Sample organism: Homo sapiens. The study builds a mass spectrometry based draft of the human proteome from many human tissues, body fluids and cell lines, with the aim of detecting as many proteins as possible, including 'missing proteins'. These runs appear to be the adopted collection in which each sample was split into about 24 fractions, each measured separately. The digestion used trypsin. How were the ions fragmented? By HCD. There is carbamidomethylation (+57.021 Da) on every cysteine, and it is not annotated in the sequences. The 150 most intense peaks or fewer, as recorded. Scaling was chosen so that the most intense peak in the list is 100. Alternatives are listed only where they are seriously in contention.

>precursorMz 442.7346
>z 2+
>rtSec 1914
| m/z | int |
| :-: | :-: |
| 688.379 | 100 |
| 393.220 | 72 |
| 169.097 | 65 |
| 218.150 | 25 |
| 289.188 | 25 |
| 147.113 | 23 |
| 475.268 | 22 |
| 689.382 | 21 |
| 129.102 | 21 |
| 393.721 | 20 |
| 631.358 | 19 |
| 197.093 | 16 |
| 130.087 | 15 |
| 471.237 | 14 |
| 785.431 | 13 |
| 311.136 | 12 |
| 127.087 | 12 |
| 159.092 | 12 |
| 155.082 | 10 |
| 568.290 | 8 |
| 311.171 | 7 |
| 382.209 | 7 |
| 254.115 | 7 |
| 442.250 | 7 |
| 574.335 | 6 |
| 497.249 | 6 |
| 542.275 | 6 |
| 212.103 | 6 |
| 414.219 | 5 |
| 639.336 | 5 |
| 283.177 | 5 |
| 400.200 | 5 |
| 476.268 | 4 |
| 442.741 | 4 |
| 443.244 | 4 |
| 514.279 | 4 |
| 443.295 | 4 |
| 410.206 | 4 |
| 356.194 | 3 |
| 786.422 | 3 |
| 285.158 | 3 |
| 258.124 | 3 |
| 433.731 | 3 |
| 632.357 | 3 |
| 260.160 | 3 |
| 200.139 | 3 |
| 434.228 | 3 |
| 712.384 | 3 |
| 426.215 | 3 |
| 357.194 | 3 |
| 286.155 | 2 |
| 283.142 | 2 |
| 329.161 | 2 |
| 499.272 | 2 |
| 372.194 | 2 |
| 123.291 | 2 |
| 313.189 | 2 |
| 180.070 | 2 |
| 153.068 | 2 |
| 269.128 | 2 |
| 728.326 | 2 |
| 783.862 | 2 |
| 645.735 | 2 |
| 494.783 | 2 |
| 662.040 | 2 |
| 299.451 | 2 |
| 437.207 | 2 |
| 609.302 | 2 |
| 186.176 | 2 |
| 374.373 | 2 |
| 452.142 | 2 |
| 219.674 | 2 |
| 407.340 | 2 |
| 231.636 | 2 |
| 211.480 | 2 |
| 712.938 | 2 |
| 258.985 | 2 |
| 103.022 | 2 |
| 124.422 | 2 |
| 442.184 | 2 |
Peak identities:
147.113  y1
218.150  y2
289.188  y3
475.268  y4
574.335  y5
631.358  y6
688.379  y7
785.431  y8
393.220  y8²⁺
197.093  b2
254.115  b3
311.136  b4
410.206  b5
129.102  y1-H2O
130.087  y1-NH3
200.139  y2-H2O
169.097  a2
283.142  a4
382.209  a5
433.731  precursor-H2O²⁺
127.087  PG-CO internal
155.082  PG internal
212.103  PGG internal
258.124  WA internal
286.155  VW internal
311.171  PGGV internal
329.161  WAA internal
357.194  VWA internal
400.200  GGVW internal
497.249  PGGVW internal
568.290  PGGVWA internal
159.092  immonium W
393.721  y8²⁺ iso1
476.268  y4 iso1
632.357  y6 iso1
689.382  y7 iso1
Ranking: {"[+42.0106]-GPGGVWAAK": 0.99}
PTMs: acetylation on the N-terminus | Monoisotopic mass: 883.4552 Da | Share of listed intensity explained: 82% | From protein: Serum amyloid A-4 protein (SAA4, P35542) | Measured neutral mass: 883.455 Da | Order taken from the database: none